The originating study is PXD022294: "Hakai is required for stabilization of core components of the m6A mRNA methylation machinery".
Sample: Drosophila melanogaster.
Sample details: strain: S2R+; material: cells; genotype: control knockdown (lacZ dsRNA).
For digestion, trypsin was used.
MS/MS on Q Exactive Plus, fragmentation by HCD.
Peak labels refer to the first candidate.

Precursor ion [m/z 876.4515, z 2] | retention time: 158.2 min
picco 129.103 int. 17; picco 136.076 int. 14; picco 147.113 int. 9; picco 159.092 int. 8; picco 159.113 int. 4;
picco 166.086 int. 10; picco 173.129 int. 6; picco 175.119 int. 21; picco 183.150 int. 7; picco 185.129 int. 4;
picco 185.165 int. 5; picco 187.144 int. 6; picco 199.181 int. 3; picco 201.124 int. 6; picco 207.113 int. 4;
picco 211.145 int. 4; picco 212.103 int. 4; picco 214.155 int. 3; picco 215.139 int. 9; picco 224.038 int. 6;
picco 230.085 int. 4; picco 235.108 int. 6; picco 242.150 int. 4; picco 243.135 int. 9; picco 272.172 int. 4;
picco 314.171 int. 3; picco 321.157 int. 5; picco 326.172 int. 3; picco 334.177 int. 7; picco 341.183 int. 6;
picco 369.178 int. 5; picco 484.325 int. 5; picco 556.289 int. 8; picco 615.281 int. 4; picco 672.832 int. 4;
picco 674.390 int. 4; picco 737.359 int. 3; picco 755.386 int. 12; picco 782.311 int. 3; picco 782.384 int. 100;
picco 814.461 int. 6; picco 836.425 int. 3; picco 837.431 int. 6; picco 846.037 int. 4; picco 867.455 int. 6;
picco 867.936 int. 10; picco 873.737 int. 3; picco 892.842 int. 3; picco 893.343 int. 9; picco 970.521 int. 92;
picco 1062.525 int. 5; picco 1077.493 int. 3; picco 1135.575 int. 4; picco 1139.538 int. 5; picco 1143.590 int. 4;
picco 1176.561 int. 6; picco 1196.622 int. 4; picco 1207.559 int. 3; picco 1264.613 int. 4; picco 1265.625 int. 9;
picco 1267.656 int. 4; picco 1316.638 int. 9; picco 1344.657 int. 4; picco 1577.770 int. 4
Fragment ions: 175.119: y1 +R; 556.289: y4 +AFY; 782.384: y6 +PE; 1139.538: y9 +EID; 755.386: y12++ +TLR; 243.135: b2 +LE; 970.521: b8; 1196.622: b10 +PE; 1267.656: b11 +A; 321.157: y2-NH3; 326.172: b3-H2O; 215.139: a2; 867.455: prec-H2O++; 867.936: prec-NH3++; 136.076: Y immonium
Sequence: LETLREIDPEAFYR (strong)
Monoisotopic mass: 1750.8890 Da
Explained intensity: 54%
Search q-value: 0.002
Protein: Protein purity of essence (poe, Q9VLT5)
Location: 2712-2725
Residues the ladder does not order: L1-E2, T3-R5, E6-D8, P9-E10, F12-Y13